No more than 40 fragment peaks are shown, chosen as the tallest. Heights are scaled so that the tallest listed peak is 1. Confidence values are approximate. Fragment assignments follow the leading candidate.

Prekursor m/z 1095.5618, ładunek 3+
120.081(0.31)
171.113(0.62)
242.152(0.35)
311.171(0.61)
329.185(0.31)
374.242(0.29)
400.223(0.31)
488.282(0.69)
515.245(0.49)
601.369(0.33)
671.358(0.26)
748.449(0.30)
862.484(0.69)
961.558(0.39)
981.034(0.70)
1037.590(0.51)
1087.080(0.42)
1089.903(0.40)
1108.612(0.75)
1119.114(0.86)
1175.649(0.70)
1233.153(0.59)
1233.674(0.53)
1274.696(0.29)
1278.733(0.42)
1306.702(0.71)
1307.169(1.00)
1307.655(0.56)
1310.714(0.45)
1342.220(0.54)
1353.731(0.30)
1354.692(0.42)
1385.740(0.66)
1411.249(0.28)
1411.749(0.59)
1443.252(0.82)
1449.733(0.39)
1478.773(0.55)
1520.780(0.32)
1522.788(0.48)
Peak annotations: 374.242 [y3], 488.282 [y4], 601.369 [y5], 748.449 [y6], 862.484 [y7], 961.558 [y8], 1108.612 [y9], 1278.733 [y11], 981.034 [y17²⁺], 1037.590 [y18²⁺], 1119.114 [y19²⁺], 1175.649 [y20²⁺], 1233.153 [y21²⁺], 1306.702 [y22²⁺], 1342.220 [y23²⁺], 1385.740 [y24²⁺], 1443.252 [y25²⁺], 1478.773 [y26²⁺], 171.113 [b2], 242.152 [b3], 329.185 [b4], 400.223 [b5], 515.245 [b6], 1274.696 [y22-CH4SO²⁺], 1353.731 [y24-CH4SO²⁺], 311.171 [b4-H2O], 1089.903 [prec-NH3³⁺], 120.081 [imm. F]
Putative IDs:
1. LGASADSAM[+15.9949]DLYLRPETAQGIFVNFLNVQK, probability 99%
Error: +2.7 ppm
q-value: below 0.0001
Protein's organism: Cellulophaga lytica
Measured neutral mass: 3283.664 Da
Residues the ladder does not order: L1-G2, R14-Q19, G20-I21, V28-K30

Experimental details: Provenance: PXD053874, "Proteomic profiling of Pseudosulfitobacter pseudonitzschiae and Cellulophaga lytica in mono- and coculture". Species in the dataset: Cellulophaga lytica and Pseudosulfitobacter pseudonitzschiae. Experimental condition: material: cells from agar colonies; medium: RMAR agar (1.2% agar). Enzyme used for proteolysis: trypsin. Fragmentation by HCD; spectra measured on Orbitrap Exploris 480.